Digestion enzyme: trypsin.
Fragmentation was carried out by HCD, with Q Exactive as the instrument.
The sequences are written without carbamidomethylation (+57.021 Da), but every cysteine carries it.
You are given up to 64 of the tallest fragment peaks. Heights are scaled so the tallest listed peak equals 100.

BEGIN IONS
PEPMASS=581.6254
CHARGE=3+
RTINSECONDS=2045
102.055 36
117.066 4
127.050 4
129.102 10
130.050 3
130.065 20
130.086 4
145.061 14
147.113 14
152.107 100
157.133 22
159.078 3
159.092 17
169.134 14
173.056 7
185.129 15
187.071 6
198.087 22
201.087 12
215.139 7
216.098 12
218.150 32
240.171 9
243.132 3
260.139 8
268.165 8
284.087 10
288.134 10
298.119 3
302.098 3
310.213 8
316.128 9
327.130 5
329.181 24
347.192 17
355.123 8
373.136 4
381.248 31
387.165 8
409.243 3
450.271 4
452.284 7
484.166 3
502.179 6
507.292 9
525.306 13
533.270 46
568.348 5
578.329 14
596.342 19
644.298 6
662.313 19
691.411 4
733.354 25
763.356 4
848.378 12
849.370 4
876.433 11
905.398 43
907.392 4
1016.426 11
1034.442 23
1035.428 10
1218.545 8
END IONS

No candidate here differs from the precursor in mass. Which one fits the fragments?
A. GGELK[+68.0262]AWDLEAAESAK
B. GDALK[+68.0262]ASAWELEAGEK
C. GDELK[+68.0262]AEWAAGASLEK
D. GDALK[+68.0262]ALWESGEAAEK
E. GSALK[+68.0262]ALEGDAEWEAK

E. Ion matches (b and y): 3 for A, 2 for B, 3 for C, 3 for D and 15 for E.

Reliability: 0.99
Interpreted peaks: 102.055 Imm-E, 117.066 a2, 127.050 b2-H2O, 129.102 y1-H2O, 130.086 y1-NH3, 145.061 b2, 147.113 y1, 157.133 internal AL-CO, 159.092 Imm-W, 173.056 internal GD, 185.129 internal AL, 187.071 internal EG, 198.087 b3-H2O, 201.087 internal AE, 215.139 internal LE-CO, 216.098 b3, 218.150 y2, 240.171 internal K[+68.0262]A-CO, 243.132 internal LE, 268.165 internal K[+68.0262]A, 284.087 internal EGD-H2O, 288.134 internal EW-CO, 298.119 internal EW-H2O, 302.098 internal EGD, 310.213 internal LK[+68.0262], 316.128 internal EW, 329.181 b4, 347.192 y3, 373.136 internal EGDA, 381.248 internal ALK[+68.0262], 387.165 internal AEW, 452.284 internal ALK[+68.0262]A, 507.292 b5-H2O, 525.306 b5, 533.270 y4, 568.348 a6, 578.329 b6-H2O, 596.342 b6, 644.298 y5-H2O, 662.313 y5, 691.411 b7-H2O, 733.354 y6, 763.356 b14^2+, 848.378 y7, 905.398 y8, 1016.426 y9-H2O, 1034.442 y9